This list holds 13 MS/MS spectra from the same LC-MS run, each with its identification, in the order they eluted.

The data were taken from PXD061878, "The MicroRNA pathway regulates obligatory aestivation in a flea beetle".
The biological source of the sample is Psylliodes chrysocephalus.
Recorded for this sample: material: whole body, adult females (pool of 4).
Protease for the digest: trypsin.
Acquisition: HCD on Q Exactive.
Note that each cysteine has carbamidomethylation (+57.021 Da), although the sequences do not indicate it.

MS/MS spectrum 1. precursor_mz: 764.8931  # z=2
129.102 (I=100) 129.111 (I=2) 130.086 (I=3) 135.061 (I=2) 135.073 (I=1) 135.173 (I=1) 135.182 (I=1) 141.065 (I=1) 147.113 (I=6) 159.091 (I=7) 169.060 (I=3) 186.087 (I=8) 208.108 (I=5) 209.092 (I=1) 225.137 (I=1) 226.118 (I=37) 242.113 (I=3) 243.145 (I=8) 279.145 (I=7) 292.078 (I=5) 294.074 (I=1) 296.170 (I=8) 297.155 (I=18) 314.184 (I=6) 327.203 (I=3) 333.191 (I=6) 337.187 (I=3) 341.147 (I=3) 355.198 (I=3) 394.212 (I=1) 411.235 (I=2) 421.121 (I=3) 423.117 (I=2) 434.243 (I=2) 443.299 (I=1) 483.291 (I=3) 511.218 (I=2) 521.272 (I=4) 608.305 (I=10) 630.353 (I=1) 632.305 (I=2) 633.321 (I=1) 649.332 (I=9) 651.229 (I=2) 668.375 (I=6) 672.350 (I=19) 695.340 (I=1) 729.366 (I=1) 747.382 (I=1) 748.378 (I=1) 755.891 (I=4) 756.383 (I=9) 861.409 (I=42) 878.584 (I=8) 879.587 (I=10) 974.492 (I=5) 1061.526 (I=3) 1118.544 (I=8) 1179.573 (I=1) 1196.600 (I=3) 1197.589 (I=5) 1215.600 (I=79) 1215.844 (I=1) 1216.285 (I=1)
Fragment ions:
147.113 → y1 +K
333.191 → y2 +W
434.243 → y3 +T
521.272 → y4 +S
649.332 → y5 +Q
861.409 → y7 +PD
974.492 → y8 +I
1061.526 → y9 +S
1118.544 → y10 +G
1215.600 → y11 +P
608.305 → y11(2+)
672.350 → y12(2+) +K
729.366 → y13(2+) +N
186.087 → b2 +AN
314.184 → b3 +K
411.235 → b4 +P
668.375 → b7 +GSI
1196.600 → b12
129.102 → y1-H2O
130.086 → y1-NH3
632.305 → y5-NH3
1197.589 → y11-H2O
169.060 → b2-NH3
296.170 → b3-H2O
297.155 → b3-NH3
394.212 → b4-NH3
1179.573 → b12-NH3
755.891 → parent-H2O(2+)
756.383 → parent-NH3(2+)
242.113 → int. PGS
243.145 → int. NK
341.147 → int. PDQ
355.198 → int. PGSI
159.091 → imm(W)
ID: ANKPGSIPDQSTWK
Estimated confidence: secure
Elemental formula: C67H105N19O22 | Monoisotopic mass: 1527.7682 Da | Cleavages seen: 12 of 13

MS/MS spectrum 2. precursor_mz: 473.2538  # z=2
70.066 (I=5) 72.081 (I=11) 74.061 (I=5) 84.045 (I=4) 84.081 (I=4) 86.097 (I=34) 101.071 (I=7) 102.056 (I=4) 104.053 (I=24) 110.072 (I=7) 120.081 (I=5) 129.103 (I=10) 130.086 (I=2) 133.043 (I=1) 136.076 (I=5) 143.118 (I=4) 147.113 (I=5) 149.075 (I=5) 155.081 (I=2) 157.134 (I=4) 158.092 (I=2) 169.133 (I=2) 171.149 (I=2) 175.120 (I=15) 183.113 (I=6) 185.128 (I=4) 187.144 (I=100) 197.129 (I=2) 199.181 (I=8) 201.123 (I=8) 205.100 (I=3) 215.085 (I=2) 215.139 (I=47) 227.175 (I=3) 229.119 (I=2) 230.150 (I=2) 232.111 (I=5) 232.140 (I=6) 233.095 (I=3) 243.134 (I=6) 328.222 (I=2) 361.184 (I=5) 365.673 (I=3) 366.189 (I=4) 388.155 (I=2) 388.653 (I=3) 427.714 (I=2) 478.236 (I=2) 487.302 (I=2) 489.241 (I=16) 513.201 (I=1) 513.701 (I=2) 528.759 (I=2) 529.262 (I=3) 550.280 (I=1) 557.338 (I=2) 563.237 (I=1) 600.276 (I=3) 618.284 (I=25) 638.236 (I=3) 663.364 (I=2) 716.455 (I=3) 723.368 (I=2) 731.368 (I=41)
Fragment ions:
175.120 → y1 +R
361.184 → y3 +AD
489.241 → y4 +Q
618.284 → y5 +E
731.368 → y6 +L
366.189 → y6(2+)
215.139 → b2 +TL
328.222 → b3 +L
158.092 → y1-NH3
600.276 → y5-H2O
197.129 → b2-H2O
74.061 → a1
187.144 → a2
199.181 → int. LL-CO
227.175 → int. LL
243.134 → int. LE
84.045 → imm(E-H2O)
86.097 → imm(L/I)
101.071 → imm(Q)
102.056 → imm(E)
ID: TLLEQADR
Estimated confidence: secure
Elemental formula: C39H68N12O15 | Monoisotopic mass: 944.4927 Da | Cleavages seen: 5 of 7

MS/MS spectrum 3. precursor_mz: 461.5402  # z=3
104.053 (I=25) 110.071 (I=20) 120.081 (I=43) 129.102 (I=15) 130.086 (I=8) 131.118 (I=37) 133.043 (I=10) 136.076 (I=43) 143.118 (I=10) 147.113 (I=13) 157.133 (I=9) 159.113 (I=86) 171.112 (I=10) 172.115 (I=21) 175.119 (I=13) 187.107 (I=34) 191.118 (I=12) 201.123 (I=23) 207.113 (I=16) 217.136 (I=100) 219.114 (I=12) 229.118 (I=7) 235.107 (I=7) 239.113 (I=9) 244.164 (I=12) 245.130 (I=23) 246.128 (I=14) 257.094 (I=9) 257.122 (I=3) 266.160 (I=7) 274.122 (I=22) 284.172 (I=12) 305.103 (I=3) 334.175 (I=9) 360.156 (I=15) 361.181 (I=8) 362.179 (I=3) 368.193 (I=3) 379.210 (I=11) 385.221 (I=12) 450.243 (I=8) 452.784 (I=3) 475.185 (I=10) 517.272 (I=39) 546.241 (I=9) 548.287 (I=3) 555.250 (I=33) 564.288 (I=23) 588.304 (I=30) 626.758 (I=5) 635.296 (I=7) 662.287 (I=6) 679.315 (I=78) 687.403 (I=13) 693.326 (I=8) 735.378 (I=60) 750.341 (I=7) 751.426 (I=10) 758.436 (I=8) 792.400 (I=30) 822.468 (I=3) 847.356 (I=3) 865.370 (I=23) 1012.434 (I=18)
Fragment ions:
147.113 → y1 +K
284.172 → y2 +H
385.221 → y3 +T
548.287 → y4 +Y
750.341 → y6 +DS
865.370 → y7 +D
1012.434 → y8 +F
555.250 → y9(2+) +P
274.122 → b2 +IC
129.102 → y1-H2O
130.086 → y1-NH3
266.160 → y2-H2O
368.193 → y3-NH3
847.356 → y7-H2O
546.241 → y9-H2O(2+)
626.758 → y10-NH3(2+)
246.128 → a2
360.156 → int. PFD
475.185 → int. PFDD
110.071 → imm(H)
120.081 → imm(F)
133.043 → imm(C(cam))
136.076 → imm(Y)
ID: ICPFDDSYTHK
Estimated confidence: secure
Elemental formula: C61H87N15O20S | Monoisotopic mass: 1381.5973 Da | Cleavages seen: 8 of 10

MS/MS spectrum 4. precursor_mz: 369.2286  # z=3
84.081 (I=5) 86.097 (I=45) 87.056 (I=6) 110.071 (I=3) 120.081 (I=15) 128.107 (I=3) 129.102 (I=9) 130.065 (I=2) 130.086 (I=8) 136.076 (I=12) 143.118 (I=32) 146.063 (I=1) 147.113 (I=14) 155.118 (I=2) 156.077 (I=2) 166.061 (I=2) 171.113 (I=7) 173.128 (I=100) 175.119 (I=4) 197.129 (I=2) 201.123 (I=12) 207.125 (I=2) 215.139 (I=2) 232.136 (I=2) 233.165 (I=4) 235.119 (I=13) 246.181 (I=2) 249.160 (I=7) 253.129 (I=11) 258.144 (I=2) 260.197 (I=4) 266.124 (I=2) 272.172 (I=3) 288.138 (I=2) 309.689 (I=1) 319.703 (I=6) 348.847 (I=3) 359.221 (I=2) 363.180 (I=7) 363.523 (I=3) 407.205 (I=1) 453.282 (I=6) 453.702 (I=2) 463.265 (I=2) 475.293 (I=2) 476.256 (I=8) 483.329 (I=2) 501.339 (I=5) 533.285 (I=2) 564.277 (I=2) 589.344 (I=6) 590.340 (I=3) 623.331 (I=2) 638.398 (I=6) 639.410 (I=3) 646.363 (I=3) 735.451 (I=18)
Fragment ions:
147.113 → y1 +K
260.197 → y2 +I
501.339 → y4 +QI
638.398 → y5 +H
319.703 → y5(2+)
735.451 → y6 +P
453.282 → y8(2+) +GL
201.123 → b2 +SL
258.144 → b3 +G
129.102 → y1-H2O
130.086 → y1-NH3
483.329 → y4-H2O
173.128 → a2
143.118 → int. LG-CO
171.113 → int. LG
207.125 → int. PH-CO
235.119 → int. PH
266.124 → int. HQ
363.180 → int. PHQ
589.344 → int. PHQII
84.081 → imm(K-NH3)
86.097 → imm(L/I)
110.071 → imm(H)
ID: SLGLPHQIIK
Estimated confidence: secure
Elemental formula: C51H88N14O13 | Monoisotopic mass: 1104.6655 Da | Cleavages seen: 7 of 9

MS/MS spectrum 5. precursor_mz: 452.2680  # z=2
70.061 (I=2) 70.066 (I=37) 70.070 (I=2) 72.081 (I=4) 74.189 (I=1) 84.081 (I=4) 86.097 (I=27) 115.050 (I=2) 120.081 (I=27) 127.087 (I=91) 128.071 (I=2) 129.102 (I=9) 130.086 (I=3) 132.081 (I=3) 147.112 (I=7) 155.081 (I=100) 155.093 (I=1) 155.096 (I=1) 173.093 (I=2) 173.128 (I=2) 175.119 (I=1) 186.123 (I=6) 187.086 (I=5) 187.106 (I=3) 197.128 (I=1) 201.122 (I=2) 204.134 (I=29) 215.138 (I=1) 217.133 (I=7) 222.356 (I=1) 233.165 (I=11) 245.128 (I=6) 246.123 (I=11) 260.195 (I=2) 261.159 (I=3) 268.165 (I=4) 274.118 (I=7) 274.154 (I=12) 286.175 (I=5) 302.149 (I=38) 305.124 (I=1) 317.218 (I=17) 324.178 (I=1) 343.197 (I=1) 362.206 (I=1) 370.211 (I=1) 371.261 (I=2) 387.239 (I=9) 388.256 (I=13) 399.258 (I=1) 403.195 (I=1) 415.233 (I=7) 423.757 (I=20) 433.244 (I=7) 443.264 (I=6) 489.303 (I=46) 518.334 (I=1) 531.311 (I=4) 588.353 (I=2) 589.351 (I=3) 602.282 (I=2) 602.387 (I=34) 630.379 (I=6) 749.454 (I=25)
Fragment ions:
147.112 → y1 +K
204.134 → y2 +G
317.218 → y3 +L
388.256 → y4 +A
489.303 → y5 +T
602.387 → y6 +I
749.454 → y7 +F
423.757 → y8(2+) +P
155.081 → b2 +GP
302.149 → b3 +F
415.233 → b4 +I
129.102 → y1-H2O
130.086 → y1-NH3
186.123 → y2-H2O
187.106 → y2-NH3
127.087 → a2
274.154 → a3
387.239 → a4
443.264 → parent-H2O(2+)
173.093 → int. TA
197.128 → int. IT-H2O
215.138 → int. IT
217.133 → int. PF-CO
233.165 → int. FI-CO
245.128 → int. PF
261.159 → int. FI
268.165 → int. ITA-H2O
286.175 → int. ITA
343.197 → int. TALG
362.206 → int. FIT
399.258 → int. ITAL
433.244 → int. FITA
70.066 → imm(P)
84.081 → imm(K-NH3)
86.097 → imm(L/I)
120.081 → imm(F)
ID: GPFITALGK
Estimated confidence: secure
Elemental formula: C43H70N10O11 | Monoisotopic mass: 902.5226 Da | Cleavages seen: 8 of 8

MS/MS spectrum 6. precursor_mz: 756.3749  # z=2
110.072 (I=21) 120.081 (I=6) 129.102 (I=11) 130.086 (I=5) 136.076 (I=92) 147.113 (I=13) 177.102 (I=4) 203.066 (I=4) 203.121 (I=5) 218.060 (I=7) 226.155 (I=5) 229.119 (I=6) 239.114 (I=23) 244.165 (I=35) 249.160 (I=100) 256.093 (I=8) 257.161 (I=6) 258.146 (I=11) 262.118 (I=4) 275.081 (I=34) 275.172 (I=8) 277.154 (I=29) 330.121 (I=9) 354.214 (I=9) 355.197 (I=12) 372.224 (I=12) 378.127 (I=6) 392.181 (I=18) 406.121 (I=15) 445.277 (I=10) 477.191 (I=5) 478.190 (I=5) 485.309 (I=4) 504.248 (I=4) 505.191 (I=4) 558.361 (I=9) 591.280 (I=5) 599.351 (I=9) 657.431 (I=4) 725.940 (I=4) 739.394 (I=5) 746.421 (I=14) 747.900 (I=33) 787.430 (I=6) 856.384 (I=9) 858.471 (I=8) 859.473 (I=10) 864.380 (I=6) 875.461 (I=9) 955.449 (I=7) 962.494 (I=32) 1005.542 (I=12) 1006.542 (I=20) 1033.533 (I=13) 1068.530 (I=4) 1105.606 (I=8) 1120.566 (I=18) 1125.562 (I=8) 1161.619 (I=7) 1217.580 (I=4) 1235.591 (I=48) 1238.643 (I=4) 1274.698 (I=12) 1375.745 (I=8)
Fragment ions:
147.113 → y1 +K
244.165 → y2 +P
372.224 → y3 +Q
485.309 → y4 +I
599.351 → y5 +N
746.421 → y6 +F
875.461 → y7 +E
962.494 → y8 +S
1033.533 → y9 +A
1120.566 → y10 +S
1235.591 → y11 +D
277.154 → b2 +YL
392.181 → b3 +D
129.102 → y1-H2O
130.086 → y1-NH3
226.155 → y2-H2O
354.214 → y3-H2O
355.197 → y3-NH3
1217.580 → y11-H2O
249.160 → a2
203.066 → int. DS
229.119 → int. LD
262.118 → int. FN
478.190 → int. SEFN
504.248 → int. EFNI
120.081 → imm(F)
136.076 → imm(Y)
ID: YLDSASEFNIQPK
Estimated confidence: secure
Elemental formula: C68H102N16O23 | Monoisotopic mass: 1510.7304 Da | Cleavages seen: 11 of 12
Likely interfering peptide: HTLCMNVVLGIQK, 2+, precursor 756.91. Ions: b2 239.114, y2 275.172, y4 445.277, y5 558.361, y6 657.431, b7 856.384, b8 955.449, b9 1068.530, y10 1161.619, b11 1238.643, y11 1274.698, y12 1375.745

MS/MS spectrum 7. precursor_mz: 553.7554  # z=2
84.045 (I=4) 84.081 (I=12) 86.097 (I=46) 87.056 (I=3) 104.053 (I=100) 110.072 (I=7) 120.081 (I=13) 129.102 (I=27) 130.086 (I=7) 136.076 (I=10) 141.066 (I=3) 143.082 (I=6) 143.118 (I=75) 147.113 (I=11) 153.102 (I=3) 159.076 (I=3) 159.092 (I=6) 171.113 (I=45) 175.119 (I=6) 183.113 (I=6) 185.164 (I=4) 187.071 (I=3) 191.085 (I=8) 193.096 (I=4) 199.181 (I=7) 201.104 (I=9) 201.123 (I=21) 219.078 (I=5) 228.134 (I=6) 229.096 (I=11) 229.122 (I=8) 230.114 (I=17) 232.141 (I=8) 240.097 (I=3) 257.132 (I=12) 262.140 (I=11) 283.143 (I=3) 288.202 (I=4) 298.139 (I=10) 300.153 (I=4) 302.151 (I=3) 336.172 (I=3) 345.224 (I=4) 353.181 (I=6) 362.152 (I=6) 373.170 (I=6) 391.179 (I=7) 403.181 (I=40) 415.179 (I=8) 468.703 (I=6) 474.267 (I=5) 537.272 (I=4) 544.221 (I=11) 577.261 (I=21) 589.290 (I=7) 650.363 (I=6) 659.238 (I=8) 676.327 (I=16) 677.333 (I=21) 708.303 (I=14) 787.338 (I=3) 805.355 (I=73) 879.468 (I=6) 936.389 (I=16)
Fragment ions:
147.113 → y1 +K
262.140 → y2 +D
391.179 → y3 +E
577.261 → y4 +W
708.303 → y5 +M
805.355 → y6 +P
403.181 → y6(2+)
936.389 → y7 +M
468.703 → y7(2+)
171.113 → b2 +GI
302.151 → b3 +M
129.102 → y1-H2O
130.086 → y1-NH3
373.170 → y3-H2O
787.338 → y6-H2O
153.102 → b2-H2O
143.118 → a2
415.179 → int. PMW
544.221 → int. PMWE
84.045 → imm(E-H2O)
84.081 → imm(K-NH3)
86.097 → imm(L/I)
104.053 → imm(M)
159.092 → imm(W)
ID: GIMPMWEDK
Estimated confidence: secure
Elemental formula: C49H75N11O14S2 | Monoisotopic mass: 1105.4936 Da | Cleavages seen: 7 of 8

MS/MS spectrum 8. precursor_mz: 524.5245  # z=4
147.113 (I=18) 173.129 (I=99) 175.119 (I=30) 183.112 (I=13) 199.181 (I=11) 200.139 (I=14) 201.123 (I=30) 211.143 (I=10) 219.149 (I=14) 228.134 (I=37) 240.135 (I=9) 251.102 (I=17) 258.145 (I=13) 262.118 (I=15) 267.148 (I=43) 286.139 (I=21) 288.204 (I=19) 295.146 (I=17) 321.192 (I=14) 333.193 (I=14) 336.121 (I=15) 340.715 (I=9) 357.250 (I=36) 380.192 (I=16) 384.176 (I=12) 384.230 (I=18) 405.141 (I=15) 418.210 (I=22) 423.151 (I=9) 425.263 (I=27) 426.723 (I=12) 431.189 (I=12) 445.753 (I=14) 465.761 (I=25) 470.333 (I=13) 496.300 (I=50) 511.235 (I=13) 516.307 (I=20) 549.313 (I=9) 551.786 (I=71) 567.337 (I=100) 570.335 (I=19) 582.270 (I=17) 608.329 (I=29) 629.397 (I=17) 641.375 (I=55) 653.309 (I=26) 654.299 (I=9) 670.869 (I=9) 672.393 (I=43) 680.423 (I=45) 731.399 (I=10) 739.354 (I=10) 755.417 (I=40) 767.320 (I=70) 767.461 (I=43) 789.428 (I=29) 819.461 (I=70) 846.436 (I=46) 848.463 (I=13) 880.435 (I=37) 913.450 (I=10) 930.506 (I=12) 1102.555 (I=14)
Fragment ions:
175.119 → y1 +R
288.204 → y2 +I
425.263 → y3 +H
496.300 → y4 +A
567.337 → y5 +A
680.423 → y6 +L
340.715 → y6(2+)
767.461 → y7 +S
384.230 → y7(2+)
930.506 → y8 +Y
465.761 → y8(2+)
1102.555 → y10 +GD
551.786 → y10(2+)
608.329 → y11(2+) +L
380.192 → b3 +LEH
511.235 → b4 +M
582.270 → b5 +A
653.309 → b6 +A
384.176 → b7(2+) +N
880.435 → b8 +I
286.139 → int. LGD
336.121 → int. GDY
423.151 → int. GDYS
ID: LEHMAANILGDYSLAAHIR
Estimated confidence: secure
Elemental formula: C92H147N27O27S | Monoisotopic mass: 2094.0680 Da | Cleavages seen: 15 of 18

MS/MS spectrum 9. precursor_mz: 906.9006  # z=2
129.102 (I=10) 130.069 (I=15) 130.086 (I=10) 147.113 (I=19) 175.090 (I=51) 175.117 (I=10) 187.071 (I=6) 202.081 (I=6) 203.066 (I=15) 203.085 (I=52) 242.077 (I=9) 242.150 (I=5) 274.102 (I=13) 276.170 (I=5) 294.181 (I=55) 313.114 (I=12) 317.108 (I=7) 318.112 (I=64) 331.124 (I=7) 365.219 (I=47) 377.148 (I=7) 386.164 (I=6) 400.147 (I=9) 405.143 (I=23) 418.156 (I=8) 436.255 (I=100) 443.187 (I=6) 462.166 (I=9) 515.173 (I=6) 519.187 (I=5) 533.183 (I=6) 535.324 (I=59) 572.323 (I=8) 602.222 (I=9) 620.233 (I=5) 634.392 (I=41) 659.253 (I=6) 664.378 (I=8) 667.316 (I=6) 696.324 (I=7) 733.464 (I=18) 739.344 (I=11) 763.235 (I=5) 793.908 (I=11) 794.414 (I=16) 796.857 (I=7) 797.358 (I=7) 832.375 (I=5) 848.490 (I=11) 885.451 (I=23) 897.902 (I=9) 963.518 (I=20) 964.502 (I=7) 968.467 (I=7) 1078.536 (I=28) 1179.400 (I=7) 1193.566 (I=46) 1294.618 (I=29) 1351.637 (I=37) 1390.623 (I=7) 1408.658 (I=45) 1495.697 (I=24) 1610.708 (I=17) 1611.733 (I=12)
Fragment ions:
147.113 → y1 +K
294.181 → y2 +F
365.219 → y3 +A
436.255 → y4 +A
535.324 → y5 +V
634.392 → y6 +V
733.464 → y7 +V
848.490 → y8 +D
963.518 → y9 +D
1078.536 → y10 +D
1193.566 → y11 +D
1294.618 → y12 +T
1351.637 → y13 +G
1408.658 → y14 +G
1495.697 → y15 +S
1610.708 → y16 +D
203.085 → b2 +MA
318.112 → b3 +D
405.143 → b4 +S
462.166 → b5 +G
519.187 → b6 +G
620.233 → b7 +T
1179.400 → b12
129.102 → y1-H2O
130.086 → y1-NH3
276.170 → y2-H2O
667.316 → y13-H2O(2+)
696.324 → y14-NH3(2+)
739.344 → y15-H2O(2+)
796.857 → y16-H2O(2+)
832.375 → y17-H2O(2+)
602.222 → b7-H2O
175.090 → a2
377.148 → a4
897.902 → parent-H2O(2+)
187.071 → int. AD
202.081 → int. SGG
203.066 → int. DS
242.150 → int. VAA
274.102 → int. ADS
317.108 → int. DSGG
331.124 → int. ADSG
797.358 → y16-H2O(2+) 13C
ID: MADSGGTDDDDVVVAAFK
Estimated confidence: secure
Elemental formula: C75H117N19O31S | Monoisotopic mass: 1811.7884 Da | Cleavages seen: 16 of 17

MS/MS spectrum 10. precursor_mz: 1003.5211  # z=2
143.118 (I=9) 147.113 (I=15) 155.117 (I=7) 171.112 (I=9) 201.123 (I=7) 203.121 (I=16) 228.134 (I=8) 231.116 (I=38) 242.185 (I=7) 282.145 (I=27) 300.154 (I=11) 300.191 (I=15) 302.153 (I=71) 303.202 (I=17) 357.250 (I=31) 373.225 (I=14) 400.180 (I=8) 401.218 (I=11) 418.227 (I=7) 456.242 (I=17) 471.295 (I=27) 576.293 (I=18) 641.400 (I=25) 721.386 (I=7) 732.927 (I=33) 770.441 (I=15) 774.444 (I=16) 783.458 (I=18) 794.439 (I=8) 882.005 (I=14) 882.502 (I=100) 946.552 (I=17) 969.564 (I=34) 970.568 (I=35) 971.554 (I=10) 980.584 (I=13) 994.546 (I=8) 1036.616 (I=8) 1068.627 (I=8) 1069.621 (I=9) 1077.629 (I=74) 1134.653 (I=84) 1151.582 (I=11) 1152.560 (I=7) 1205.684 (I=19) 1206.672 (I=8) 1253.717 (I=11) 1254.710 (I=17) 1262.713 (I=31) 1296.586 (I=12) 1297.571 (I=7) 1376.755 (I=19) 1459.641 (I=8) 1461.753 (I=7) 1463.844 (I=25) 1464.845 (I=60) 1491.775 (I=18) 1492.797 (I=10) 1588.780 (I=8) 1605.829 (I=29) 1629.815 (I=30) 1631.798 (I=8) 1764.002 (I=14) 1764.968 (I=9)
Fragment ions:
147.113 → y1 +K
357.250 → y3 +PI
471.295 → y4 +N
641.400 → y6 +GI
770.441 → y7 +E
980.584 → y9 +PL
1077.629 → y10 +P
1134.653 → y11 +G
1205.684 → y12 +A
1262.713 → y13 +G
1376.755 → y14 +N
1491.775 → y15 +D
1605.829 → y16 +N
231.116 → b2 +VM
302.153 → b3 +A
401.218 → b4 +V
1631.798 → b17-H2O
203.121 → a2
373.225 → a4
143.118 → int. AV-CO
171.112 → int. AV
228.134 → int. IN
282.145 → int. LEG-H2O
300.154 → int. LEG
400.180 → int. AVND
ID: VMAVNDNGAGPPLEGINPIK
Estimated confidence: secure
Elemental formula: C87H144N24O28S | Monoisotopic mass: 2005.0303 Da | Cleavages seen: 15 of 19
Likely interfering peptide: IKPTTPIGQVPVLEIDGVK, 2+, precursor 1002.59. Ions: b2 242.185, y3 303.202, y4 418.227, y9 969.564, y10 1068.627, y12 1253.717, y14 1463.844

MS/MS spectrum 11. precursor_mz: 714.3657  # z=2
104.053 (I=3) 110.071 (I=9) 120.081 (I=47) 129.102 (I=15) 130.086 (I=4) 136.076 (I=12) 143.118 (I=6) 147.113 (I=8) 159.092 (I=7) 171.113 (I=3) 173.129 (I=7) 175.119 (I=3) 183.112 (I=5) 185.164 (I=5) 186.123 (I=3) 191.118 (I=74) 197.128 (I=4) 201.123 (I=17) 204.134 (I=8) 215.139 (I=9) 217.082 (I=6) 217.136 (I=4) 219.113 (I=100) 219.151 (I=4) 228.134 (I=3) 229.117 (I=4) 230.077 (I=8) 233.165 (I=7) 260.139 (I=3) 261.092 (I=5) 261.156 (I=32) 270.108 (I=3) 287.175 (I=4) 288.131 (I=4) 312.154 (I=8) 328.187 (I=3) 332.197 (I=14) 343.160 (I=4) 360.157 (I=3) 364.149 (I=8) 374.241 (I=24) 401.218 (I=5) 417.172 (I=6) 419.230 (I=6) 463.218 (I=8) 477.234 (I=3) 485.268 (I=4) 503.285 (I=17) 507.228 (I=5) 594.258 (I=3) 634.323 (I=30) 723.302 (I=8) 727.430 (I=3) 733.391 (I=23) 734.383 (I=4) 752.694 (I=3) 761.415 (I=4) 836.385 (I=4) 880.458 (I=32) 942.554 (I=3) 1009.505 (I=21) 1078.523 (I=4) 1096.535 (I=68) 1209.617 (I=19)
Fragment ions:
147.113 → y1 +K
204.134 → y2 +G
261.156 → y3 +G
374.241 → y4 +I
503.285 → y5 +E
634.323 → y6 +M
733.391 → y7 +V
880.458 → y8 +F
1009.505 → y9 +E
1096.535 → y10 +S
1209.617 → y11 +I
219.113 → b2 +AF
332.197 → b3 +I
419.230 → b4 +S
129.102 → y1-H2O
130.086 → y1-NH3
186.123 → y2-H2O
485.268 → y5-H2O
1078.523 → y10-H2O
401.218 → b4-H2O
191.118 → a2
143.118 → int. IG-CO
171.113 → int. IG
173.129 → int. IS-CO
183.112 → int. IS-H2O
201.123 → int. IS
217.082 → int. SE
228.134 → int. IGG
261.092 → int. ME
360.157 → int. VME
364.149 → int. SEF
463.218 → int. SEFV
477.234 → int. FISE
507.228 → int. EFVM
104.053 → imm(M)
120.081 → imm(F)
ID: AFISEFVMEIGGK
Estimated confidence: secure
Elemental formula: C66H102N14O19S | Monoisotopic mass: 1426.7166 Da | Cleavages seen: 11 of 12

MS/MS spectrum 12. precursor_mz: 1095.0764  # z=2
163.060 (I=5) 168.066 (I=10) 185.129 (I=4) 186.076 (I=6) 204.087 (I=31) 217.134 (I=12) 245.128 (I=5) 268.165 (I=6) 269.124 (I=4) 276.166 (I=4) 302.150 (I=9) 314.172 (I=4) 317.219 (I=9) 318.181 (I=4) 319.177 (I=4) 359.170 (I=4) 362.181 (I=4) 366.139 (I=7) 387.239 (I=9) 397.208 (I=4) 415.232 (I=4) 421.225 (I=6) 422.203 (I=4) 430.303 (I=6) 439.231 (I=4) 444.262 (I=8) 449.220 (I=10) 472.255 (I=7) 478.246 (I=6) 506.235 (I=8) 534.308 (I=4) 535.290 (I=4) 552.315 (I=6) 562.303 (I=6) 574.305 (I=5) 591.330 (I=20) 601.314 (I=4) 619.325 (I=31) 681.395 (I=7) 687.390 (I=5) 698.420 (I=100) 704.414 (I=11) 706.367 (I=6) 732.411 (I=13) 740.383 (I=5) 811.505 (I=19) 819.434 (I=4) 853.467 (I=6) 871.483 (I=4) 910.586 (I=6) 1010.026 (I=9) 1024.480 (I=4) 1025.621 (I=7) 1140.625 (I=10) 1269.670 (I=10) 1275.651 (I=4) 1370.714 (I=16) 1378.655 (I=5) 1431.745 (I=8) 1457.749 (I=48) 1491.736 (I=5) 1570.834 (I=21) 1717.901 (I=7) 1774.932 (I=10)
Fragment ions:
317.219 → y3 +GIK
430.303 → y4 +L
698.420 → y7 +PGN
811.505 → y8 +L
1140.625 → y11 +DDV
1269.670 → y12 +E
1370.714 → y13 +T
1457.749 → y14 +S
1570.834 → y15 +I
1717.901 → y16 +F
1774.932 → y17 +G
1010.026 → y19(2+) +PF
268.165 → b3 +LGP
415.232 → b4 +F
472.255 → b5 +G
619.325 → b6 +F
732.411 → b7 +I
819.434 → b8 +S
1378.655 → b13
1491.736 → b14 +L
681.395 → y7-NH3
562.303 → y11-NH3(2+)
601.314 → b6-H2O
387.239 → a4
444.262 → a5
591.330 → a6
704.414 → a7
217.134 → int. PF-CO
245.128 → int. PF
269.124 → int. PGN
302.150 → int. GPF
318.181 → int. GFI
359.170 → int. GPFG
439.231 → int. PGNLG
449.220 → int. PFGF
552.315 → int. PGNLGI
ID: LGPFGFISTEDDVLPGNLGIK
Estimated confidence: secure
Elemental formula: C101H157N23O31 | Monoisotopic mass: 2188.1416 Da | Cleavages seen: 13 of 20

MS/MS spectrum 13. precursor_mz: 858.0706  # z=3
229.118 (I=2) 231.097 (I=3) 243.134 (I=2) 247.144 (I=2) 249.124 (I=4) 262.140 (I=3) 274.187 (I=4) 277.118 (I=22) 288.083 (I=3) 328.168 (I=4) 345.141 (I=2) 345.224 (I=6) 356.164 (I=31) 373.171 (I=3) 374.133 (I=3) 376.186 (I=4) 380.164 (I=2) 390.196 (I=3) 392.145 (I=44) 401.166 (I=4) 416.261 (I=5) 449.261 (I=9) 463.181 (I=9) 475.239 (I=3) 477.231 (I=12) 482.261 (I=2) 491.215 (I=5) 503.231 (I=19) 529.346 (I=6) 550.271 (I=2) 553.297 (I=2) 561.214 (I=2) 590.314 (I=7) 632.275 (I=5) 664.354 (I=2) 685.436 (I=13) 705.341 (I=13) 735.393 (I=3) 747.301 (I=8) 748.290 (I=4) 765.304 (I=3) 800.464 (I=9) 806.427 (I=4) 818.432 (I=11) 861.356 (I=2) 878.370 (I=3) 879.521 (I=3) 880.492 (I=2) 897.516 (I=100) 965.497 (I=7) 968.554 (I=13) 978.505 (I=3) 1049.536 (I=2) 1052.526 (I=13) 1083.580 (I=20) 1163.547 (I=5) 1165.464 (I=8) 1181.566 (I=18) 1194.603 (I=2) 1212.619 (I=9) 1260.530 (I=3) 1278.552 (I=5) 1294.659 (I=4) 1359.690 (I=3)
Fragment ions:
262.140 → y2 +DK
390.196 → y3 +Q
477.231 → y4 +S
590.314 → y5 +L
705.341 → y6 +D
818.432 → y7 +L
965.497 → y8 +F
1052.526 → y9 +S
1181.566 → y10 +E
1294.659 → y11 +I
231.097 → b2 +TE
345.141 → b3 +N
561.214 → b5 +SE
765.304 → b7 +GF
1165.464 → b11
1278.552 → b12 +L
373.171 → y3-NH3
1163.547 → y10-H2O
747.301 → b7-H2O
861.356 → b8-NH3
1260.530 → b12-H2O
288.083 → int. DGD
376.186 → int. FID
401.166 → int. IDGD
ID: TENSEGFIDGDLIESFLDLSQDK
Estimated confidence: secure
Elemental formula: C111H170N26O44 | Monoisotopic mass: 2571.1864 Da | Cleavages seen: 15 of 22